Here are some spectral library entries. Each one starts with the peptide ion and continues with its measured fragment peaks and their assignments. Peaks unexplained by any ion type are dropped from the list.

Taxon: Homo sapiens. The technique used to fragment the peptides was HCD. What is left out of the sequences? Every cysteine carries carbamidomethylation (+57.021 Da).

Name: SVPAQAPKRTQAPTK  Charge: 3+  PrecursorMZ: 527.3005
- 129.102	100 = y1-H2O
- 159.112	93 = a2
- 697.398	81 = y13++
- 465.268	73 = y13+++
- 187.108	32 = b2
- 648.873	29 = y12++
- 613.354	22 = y11++
- 169.097	19 = b2-H2O
- 297.155	17 = PAQ internal
- 101.071	17 = imm(Q)
- 459.273	16 = b9-H2O++
- 513.807	14 = y9++
- 549.326	14 = y10++
- 1026.609	12 = y9
- 345.215	11 = y3
- 604.347	10 = y11-H2O++
- 147.112	9 = y1
- 604.838	8 = y11-NH3++
- 199.107	7 = PT internal
- 368.191	7 = PAQA internal
ID confidence: 99%